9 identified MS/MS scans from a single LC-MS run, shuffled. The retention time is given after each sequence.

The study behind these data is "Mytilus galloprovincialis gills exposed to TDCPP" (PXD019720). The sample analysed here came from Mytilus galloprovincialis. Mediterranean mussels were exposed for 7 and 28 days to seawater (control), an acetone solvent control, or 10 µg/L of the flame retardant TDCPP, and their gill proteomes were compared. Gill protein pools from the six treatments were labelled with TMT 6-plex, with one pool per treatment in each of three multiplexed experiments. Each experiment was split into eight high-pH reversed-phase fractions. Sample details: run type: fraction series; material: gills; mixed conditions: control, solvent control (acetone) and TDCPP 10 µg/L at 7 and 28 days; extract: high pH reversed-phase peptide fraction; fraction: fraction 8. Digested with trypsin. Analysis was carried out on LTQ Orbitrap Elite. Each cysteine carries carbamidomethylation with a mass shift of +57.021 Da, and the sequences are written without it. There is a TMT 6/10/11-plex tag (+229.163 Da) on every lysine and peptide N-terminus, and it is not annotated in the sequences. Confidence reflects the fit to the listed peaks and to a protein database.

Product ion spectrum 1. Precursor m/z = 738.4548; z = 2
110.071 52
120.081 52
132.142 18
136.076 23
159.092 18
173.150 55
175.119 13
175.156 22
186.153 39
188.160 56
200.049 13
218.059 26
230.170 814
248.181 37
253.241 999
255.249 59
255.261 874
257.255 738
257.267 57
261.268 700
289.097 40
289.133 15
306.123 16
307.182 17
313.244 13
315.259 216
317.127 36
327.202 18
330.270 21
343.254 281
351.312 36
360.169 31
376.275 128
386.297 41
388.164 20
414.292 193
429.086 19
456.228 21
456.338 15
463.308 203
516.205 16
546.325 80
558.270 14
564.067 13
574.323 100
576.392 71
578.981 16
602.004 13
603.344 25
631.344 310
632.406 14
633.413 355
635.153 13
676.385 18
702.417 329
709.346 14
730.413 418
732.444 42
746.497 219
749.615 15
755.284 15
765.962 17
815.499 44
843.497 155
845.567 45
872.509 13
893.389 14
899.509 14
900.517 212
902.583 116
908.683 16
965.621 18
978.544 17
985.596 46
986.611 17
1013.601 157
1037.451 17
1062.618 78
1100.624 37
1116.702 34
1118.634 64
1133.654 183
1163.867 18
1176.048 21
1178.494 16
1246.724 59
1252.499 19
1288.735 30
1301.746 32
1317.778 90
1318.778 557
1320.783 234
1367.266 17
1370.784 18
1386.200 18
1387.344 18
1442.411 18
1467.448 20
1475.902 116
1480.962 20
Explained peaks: y1 = 376.275, y2 = 463.308, y3 = 576.392, y4 = 633.413, y5 = 746.497, y6 = 845.567, y7 = 902.583, y8 = 1062.618, y9 = 1133.654, b1 = 343.254, b2 = 414.292, b3 = 574.323, b4 = 631.344, b5 = 730.413, b6 = 843.497, b7 = 900.517, b8 = 1013.601, b9 = 1100.624, a1 = 315.259, a2 = 386.297, a3 = 546.325, a5 = 702.417, a6 = 815.499, precursor = 1475.902, internal ACG = 289.097, internal CGV = 317.127, internal GVIG = 327.202, internal ACGV = 388.164, intact tag = 230.170
Plausible peptides:
#1 LACGVIGISK (confidence 99%)
RT (min): 132.8

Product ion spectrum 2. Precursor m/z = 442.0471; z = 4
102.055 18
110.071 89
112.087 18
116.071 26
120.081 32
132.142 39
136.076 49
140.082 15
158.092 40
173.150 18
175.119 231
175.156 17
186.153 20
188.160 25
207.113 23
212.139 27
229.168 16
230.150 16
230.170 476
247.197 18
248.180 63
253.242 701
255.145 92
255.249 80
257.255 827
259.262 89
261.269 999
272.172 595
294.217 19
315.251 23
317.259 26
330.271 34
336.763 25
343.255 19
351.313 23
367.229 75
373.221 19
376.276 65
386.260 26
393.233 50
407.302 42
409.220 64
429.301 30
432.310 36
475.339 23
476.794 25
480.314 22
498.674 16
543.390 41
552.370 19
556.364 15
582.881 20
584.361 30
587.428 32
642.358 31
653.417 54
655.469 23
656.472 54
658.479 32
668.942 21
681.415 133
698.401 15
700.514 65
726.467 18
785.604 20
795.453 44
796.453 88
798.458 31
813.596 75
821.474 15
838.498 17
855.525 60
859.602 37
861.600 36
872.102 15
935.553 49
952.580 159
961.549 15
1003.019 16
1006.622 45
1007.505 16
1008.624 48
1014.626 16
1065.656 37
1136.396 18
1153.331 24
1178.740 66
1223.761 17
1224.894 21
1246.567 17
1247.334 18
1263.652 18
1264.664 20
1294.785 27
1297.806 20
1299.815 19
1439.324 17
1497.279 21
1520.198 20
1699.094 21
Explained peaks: y1 = 175.119, y2 = 272.172, y5 = 855.525, y6 = 952.580, y6^2+ = 476.794, y7 = 1065.656, y8 = 1178.740, b1 = 587.428, b1^2+ = 294.217, b2 = 700.514, b3 = 813.596, b3^2+ = 407.302, b7^3+ = 498.674, y1-NH3 = 158.092, y2-NH3 = 255.145, y5-NH3 = 838.498, y6-NH3 = 935.553, a3 = 785.604, internal PPK = 552.370, internal PKE = 584.361, internal PPKE = 681.415, imm E = 102.055, imm R-NH3 = 112.087, intact tag = 230.170
Plausible peptides:
#1 KILPPKEPR (confidence 99%)
RT (min): 69.3

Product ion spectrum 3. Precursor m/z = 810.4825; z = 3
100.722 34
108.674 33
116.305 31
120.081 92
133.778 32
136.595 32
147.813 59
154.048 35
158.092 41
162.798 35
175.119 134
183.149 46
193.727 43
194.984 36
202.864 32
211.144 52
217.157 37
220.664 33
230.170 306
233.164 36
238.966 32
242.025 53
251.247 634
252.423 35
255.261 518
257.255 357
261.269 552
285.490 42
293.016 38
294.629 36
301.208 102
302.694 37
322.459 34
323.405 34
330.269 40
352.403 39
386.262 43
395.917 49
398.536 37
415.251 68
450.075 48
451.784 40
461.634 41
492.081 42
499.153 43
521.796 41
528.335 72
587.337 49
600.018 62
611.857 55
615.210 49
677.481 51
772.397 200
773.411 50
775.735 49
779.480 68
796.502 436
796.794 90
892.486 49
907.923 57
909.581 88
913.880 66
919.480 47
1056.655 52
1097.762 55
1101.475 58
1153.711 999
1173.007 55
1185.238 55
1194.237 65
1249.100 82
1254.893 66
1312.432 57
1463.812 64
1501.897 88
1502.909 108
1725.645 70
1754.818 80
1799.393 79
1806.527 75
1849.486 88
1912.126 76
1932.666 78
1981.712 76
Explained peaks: y1 = 175.119, y7 = 796.502, y8 = 909.581, y9 = 1056.655, y10 = 1153.711, b1 = 301.208, b2 = 415.251, b3 = 528.335, b5 = 772.397, b6 = 919.480, y1-NH3 = 158.092, y7-NH3 = 779.480, imm F = 120.081, intact tag = 230.170
Plausible peptides:
#1 ANIEDFKPFIPLIQGLR (confidence 99%)
RT (min): 204.3

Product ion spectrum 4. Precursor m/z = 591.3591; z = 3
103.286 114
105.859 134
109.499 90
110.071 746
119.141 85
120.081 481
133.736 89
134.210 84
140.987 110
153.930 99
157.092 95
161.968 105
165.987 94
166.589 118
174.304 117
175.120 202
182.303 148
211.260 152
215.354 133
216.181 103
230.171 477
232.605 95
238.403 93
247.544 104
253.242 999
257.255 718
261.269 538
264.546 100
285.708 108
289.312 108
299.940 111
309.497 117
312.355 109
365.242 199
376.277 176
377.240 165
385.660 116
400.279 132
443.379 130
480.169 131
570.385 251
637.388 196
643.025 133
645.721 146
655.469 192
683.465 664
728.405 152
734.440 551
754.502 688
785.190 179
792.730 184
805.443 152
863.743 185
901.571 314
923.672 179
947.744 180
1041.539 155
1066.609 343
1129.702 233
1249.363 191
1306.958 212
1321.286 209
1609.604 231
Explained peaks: y1 = 376.277, y3 = 637.388, y4 = 734.440, b2 = 400.279, b4 = 570.385, b5 = 683.465, b6 = 754.502, b7 = 901.571, a5 = 655.469, imm H = 110.071, imm F = 120.081, intact tag = 230.171
Plausible peptides:
#1 GLLGLAFHPNFK (confidence 99%)
RT (min): 158.6

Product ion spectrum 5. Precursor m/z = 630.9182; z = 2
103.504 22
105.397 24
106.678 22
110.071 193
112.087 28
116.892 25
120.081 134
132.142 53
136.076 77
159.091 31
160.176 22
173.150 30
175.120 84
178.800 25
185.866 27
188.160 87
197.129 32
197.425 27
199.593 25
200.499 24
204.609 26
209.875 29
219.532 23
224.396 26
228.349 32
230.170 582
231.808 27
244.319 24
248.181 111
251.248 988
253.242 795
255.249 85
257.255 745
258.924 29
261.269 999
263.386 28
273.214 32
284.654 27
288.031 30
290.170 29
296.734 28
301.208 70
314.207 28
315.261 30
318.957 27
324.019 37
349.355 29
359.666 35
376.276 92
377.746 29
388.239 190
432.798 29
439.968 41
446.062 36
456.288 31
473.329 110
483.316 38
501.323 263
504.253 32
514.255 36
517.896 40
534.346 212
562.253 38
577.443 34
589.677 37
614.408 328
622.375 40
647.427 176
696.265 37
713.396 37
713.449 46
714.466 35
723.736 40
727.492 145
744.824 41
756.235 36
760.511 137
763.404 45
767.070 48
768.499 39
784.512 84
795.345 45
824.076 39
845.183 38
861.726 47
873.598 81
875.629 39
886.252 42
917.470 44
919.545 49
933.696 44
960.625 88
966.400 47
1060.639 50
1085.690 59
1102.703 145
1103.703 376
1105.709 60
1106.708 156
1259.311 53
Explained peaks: y1 = 376.276, y3 = 534.346, y4 = 647.427, y5 = 760.511, y6 = 873.598, y7 = 960.625, b1 = 301.208, b2 = 388.239, b3 = 501.323, b4 = 614.408, b5 = 727.492, b6 = 784.512, b3-H2O = 483.316, a1 = 273.214, a3 = 473.329, internal SIL = 314.207, intact tag = 230.170
Plausible peptides:
#1 ASILLGTK (confidence 99%)
RT (min): 122.4

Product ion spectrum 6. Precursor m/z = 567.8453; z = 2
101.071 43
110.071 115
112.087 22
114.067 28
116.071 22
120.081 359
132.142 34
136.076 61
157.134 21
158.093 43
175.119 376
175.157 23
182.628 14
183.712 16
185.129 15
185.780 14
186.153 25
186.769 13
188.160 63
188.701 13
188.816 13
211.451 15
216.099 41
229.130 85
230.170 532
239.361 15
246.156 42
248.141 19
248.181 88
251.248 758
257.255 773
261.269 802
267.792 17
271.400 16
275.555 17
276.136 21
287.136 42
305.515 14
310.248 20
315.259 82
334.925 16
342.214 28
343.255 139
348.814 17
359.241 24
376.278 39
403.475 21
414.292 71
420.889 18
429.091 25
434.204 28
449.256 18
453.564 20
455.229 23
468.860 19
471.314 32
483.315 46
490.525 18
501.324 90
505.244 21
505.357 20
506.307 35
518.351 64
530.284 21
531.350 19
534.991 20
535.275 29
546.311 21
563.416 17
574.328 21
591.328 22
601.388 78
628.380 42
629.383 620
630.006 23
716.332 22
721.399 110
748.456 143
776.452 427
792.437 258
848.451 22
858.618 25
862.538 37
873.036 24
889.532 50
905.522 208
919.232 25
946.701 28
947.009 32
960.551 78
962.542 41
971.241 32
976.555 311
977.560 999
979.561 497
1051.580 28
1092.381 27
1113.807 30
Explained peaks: y1 = 175.119, y2 = 246.156, y3 = 359.241, y4 = 506.307, y6 = 721.399, y7 = 792.437, b1 = 343.255, b2 = 414.292, b3 = 501.324, b4 = 629.383, b5 = 776.452, b6 = 889.532, y1-NH3 = 158.093, y2-NH3 = 229.130, y3-NH3 = 342.214, b3-H2O = 483.315, a1 = 315.259, a4 = 601.388, a5 = 748.456, internal ASQ = 287.136, internal ASQF = 434.204, imm Q = 101.071, imm R-NH3 = 112.087, imm F = 120.081, intact tag = 230.170
Plausible peptides:
#1 LASQFIAR (confidence 99%)
RT (min): 105.8

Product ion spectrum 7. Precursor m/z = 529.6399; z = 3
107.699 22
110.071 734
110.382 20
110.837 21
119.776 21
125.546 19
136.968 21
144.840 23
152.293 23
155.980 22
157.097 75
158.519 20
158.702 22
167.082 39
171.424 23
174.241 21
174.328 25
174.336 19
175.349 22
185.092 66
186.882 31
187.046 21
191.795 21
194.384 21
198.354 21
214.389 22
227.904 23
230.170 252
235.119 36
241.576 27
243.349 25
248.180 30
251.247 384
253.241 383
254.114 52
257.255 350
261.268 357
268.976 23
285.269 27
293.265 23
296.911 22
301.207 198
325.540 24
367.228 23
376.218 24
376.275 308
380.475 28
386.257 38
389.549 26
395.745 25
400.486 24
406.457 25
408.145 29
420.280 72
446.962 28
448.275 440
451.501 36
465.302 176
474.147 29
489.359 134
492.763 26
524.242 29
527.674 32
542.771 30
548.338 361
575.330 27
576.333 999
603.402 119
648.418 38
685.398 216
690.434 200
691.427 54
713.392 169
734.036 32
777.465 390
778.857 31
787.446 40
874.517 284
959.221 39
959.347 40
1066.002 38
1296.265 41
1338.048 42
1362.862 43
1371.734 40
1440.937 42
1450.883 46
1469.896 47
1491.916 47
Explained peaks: y1 = 376.275, y2 = 489.359, y3 = 603.402, y4 = 690.434, y5 = 777.465, y6 = 874.517, b1 = 301.207, b2 = 448.275, b3 = 576.333, b4 = 713.392, b7^2+ = 492.763, a2 = 420.280, a3 = 548.338, a4 = 685.398, internal PS-CO = 157.097, internal PS-H2O = 167.082, internal PS = 185.092, internal HP = 235.119, imm H = 110.071, intact tag = 230.170
Plausible peptides:
#1 AFQHPSSNIK (confidence 99%)
RT (min): 65.1

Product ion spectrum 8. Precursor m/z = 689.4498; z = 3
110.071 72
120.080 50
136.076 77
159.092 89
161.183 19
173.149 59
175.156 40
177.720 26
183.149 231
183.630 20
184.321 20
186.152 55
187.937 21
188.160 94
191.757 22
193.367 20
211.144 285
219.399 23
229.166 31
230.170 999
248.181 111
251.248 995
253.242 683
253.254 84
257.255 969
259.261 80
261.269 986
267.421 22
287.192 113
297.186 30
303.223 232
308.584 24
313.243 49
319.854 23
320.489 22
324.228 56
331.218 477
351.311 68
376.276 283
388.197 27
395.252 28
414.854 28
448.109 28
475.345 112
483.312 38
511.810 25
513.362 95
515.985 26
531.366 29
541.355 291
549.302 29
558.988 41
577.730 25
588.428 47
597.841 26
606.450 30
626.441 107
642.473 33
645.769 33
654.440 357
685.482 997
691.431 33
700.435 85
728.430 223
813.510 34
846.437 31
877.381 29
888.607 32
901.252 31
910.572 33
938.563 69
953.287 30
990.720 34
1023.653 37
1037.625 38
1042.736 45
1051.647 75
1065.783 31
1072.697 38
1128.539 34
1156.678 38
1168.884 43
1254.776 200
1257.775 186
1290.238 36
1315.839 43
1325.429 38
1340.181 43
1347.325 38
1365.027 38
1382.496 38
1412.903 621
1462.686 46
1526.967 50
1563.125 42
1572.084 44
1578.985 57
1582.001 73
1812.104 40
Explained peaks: y1 = 376.276, y2 = 475.345, y3 = 588.428, y4 = 685.482, y5 = 1042.736, y7 = 1315.839, y8 = 1412.903, b1 = 331.218, b3 = 541.355, b4 = 654.440, b8^2+ = 691.431, a1 = 303.223, a3 = 513.362, a4 = 626.441, internal PII = 324.228, internal PSWK = 728.430, internal PSWKPL = 938.563, imm W = 159.092, intact tag = 230.170
Plausible peptides:
#1 TPIIPSWKPLVK (confidence 99%)
RT (min): 152.6

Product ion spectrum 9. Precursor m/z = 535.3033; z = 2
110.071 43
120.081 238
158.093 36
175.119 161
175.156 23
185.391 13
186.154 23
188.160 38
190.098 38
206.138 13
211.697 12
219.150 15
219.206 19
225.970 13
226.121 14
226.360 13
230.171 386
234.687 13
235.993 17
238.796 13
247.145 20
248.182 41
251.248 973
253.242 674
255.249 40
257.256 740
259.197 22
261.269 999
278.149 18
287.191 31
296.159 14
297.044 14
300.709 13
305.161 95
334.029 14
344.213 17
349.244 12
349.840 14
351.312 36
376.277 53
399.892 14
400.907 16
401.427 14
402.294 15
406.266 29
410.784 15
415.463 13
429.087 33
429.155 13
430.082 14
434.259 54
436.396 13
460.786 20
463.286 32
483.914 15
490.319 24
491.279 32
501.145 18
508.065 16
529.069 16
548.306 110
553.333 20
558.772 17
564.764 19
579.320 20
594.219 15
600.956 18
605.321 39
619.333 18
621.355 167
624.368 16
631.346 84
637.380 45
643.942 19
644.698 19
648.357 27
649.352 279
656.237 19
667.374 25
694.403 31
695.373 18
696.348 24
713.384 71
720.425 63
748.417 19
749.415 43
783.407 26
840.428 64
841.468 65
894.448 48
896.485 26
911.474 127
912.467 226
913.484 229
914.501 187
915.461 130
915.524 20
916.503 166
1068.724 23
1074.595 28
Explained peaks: y1 = 175.119, y5 = 579.320, y7 = 783.407, b1 = 287.191, b2 = 344.213, b3 = 491.279, b4 = 548.306, b5 = 649.352, b6 = 748.417, y1-NH3 = 158.093, y2-NH3 = 305.161, b5-H2O = 631.346, a1 = 259.197, a3 = 463.286, a5 = 621.355, a6 = 720.425, imm F = 120.081, intact tag = 230.171
Plausible peptides:
#1 GGFGTVFR (confidence 99%)
RT (min): 106.5